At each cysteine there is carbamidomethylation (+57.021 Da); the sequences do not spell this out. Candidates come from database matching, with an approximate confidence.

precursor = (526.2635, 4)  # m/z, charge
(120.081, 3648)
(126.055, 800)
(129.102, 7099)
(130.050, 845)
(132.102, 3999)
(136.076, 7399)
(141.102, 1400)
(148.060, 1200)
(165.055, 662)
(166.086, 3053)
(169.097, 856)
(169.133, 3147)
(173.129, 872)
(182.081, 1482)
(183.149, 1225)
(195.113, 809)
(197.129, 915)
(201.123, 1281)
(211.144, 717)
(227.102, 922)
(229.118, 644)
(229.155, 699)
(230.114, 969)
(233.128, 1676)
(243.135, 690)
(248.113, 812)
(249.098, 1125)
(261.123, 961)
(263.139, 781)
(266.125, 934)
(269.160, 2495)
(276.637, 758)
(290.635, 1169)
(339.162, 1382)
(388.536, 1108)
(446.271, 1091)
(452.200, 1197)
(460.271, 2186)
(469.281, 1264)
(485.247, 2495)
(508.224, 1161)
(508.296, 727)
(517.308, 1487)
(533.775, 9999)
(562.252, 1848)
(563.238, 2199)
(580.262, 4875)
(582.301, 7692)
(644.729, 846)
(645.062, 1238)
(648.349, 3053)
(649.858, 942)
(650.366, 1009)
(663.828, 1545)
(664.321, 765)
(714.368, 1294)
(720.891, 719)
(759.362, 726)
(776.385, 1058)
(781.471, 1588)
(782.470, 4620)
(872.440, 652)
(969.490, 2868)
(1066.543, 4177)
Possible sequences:
#1 QHWQPVYPPPSHPQRTF (99%)
Modified residues: none
Molecular formula: C99H136N28O24
Calculated monoisotopic mass: 2101.0282 Da
Intensity explained: 59%
Organism: Homo sapiens
Observed mass: 2101.025 Da
Specificity: one end was not made by the enzyme
Order not fixed by the main ion series: Q1-H2, S11-H12, P13-T16
Peak identities:
120.08 imm F
136.08 imm Y
166.09 y(1)
169.13 internal PV-28
195.11 internal PP
197.13 internal PV
233.13 internal YP-28
248.11 b(2)-18
249.10 b(2)-17
261.12 internal YP
263.14 internal VY
266.13 b(2)
290.64 b(4)(2+)
339.16 b(5)(2+)
388.54 y(10)(3+)
452.20 b(3)
485.25 y(8)(2+)
533.78 y(9)(2+)
562.25 b(4)-18
563.24 b(4)-17
580.26 b(4)
582.30 y(10)(2+)
648.35 y(5)
663.83 y(11)(2+)
759.36 b(6)-17
776.39 b(6)
872.44 y(7)
969.49 y(8)
1066.54 y(9)

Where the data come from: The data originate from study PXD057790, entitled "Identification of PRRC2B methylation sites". Derived from Homo sapiens. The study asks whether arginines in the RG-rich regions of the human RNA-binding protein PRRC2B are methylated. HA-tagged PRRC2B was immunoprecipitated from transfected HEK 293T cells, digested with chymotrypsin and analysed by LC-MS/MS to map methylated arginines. Sample conditions: strain: HEK 293T; extract: chymotrypsin digest. Protein digestion was performed with chymotrypsin. Spectra were acquired by HCD fragmentation; the instrument was Q Exactive.